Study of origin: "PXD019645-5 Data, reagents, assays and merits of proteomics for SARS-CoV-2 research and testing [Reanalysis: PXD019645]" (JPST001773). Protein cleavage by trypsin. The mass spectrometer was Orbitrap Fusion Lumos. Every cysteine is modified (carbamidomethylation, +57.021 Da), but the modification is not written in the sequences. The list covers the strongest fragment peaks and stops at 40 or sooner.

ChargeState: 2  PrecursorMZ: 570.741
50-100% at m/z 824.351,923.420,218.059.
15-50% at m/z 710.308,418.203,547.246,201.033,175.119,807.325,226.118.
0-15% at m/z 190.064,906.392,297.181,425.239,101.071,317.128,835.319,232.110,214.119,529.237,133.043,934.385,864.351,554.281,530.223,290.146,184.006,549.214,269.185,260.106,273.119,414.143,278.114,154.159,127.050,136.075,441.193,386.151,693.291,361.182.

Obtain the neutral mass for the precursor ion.
In daltons, 1139.467, from (m/z − 1.00728) × 2.

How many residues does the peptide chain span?
Peptide length = 10 residues.

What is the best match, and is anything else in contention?
GCVNYEGADR
Chance of being right: 99%

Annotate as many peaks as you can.
* 133.043 = imm(C(cam))
* 136.075 = imm(Y)
* 175.119 = y1
* 190.064 = a2
* 214.119 = int(VN)
* 218.059 = b2
* 232.110 = int(CV-CO)
* 260.106 = int(CV)
* 273.119 = y2-NH3
* 278.114 = int(NY)
* 290.146 = y2
* 317.128 = b3
* 361.182 = y3
* 414.143 = b4-NH3
* 418.203 = y4
* 529.237 = y5-H2O
* 530.223 = y5-NH3
* 547.246 = y5
* 710.308 = y6
* 807.325 = y7-NH3
* 824.351 = y7
* 906.392 = y8-NH3
* 923.420 = y8

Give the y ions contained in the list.
y1, y2, y3, y4, y5, y6, y7 and y8.

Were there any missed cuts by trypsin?
None.

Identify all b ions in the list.
b2 and b3.

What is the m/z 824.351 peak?
It is y7 at m/z 824.351: the last 7 residues (NYEGADR), charge 1+.